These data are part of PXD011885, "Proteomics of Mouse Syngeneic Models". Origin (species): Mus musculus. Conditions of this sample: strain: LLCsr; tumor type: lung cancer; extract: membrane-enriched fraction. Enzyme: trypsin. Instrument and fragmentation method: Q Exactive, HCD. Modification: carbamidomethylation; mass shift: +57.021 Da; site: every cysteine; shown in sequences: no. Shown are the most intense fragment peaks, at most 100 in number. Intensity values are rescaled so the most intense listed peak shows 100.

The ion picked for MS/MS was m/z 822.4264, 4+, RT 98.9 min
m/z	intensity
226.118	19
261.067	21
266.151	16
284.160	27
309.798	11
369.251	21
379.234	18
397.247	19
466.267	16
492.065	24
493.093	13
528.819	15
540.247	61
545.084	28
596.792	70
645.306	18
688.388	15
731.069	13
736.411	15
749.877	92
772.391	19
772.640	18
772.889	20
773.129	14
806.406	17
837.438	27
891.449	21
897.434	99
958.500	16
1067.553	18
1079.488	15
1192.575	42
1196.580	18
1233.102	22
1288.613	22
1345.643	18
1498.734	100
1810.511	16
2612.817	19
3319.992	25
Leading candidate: ISPVSLPQCATGEVVHIPIGPEDDTENKGVK (tentative)
Observed mass: 3285.676 Da
Peak labels: int SPV-H2O at 266.151, int SPV at 284.160, a4 at 369.251, b4-H2O at 379.234, b4 at 397.247, b5-H2O at 466.267, y14^2 at 749.877, y29^4 at 772.391, y29^4+i at 772.640, y29^4+2i at 772.889, y15^2 at 806.406, y25^3 at 897.434, y23^2 at 1233.102, y12 at 1288.613, y25^2 at 1345.643, y14 at 1498.734